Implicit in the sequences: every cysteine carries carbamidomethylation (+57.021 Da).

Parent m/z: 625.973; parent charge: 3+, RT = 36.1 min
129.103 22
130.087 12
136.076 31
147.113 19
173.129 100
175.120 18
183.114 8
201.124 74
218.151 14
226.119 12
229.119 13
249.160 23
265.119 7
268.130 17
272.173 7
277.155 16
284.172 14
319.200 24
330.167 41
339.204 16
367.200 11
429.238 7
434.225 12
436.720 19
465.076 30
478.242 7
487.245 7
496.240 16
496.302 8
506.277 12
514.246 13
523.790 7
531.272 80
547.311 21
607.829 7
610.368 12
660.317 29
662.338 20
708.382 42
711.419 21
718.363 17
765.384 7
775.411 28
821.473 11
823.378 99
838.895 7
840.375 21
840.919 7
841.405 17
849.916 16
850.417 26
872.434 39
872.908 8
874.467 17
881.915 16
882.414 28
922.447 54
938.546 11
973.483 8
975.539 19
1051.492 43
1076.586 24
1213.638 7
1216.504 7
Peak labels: 147.113: y1 +K, 218.151: y2 +A, 319.200: y3 +T, 434.225: y4 +D, 547.311: y5 +L, 662.338: y6 +D, 975.539: y9 +TVL, 1076.586: y10 +T, 1213.638: y11 +H, 881.915: y16^2, 201.124: b2 +IS, 129.103: y1-18, 130.087: y1-17, 429.238: y8-17^2, 849.916: y16-64^2, 872.908: y16-18^2, 183.114: b2-18, 173.129: a2, 330.167: internal-LDT, 850.417: y16-64^2 13C, 882.414: y16^2 13C
Assignment: ISM[+15.9949]EDAHTTVLDLDTAK
Confidence in the match: 0.99
Other candidates: none close
Elemental formula: C78H130N20O31S | Theoretical neutral mass: 1874.8932 Da | Share of listed intensity explained: 37% | Species: Gibberella zeae | Measured neutral mass: 1874.897 Da | Order not shown by the fragments: M3-A6, T9-L11

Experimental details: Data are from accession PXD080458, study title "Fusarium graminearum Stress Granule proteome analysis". Species: Fusarium graminearum. Cleavage enzyme: trypsin. Tandem mass spectra were obtained on Q Exactive.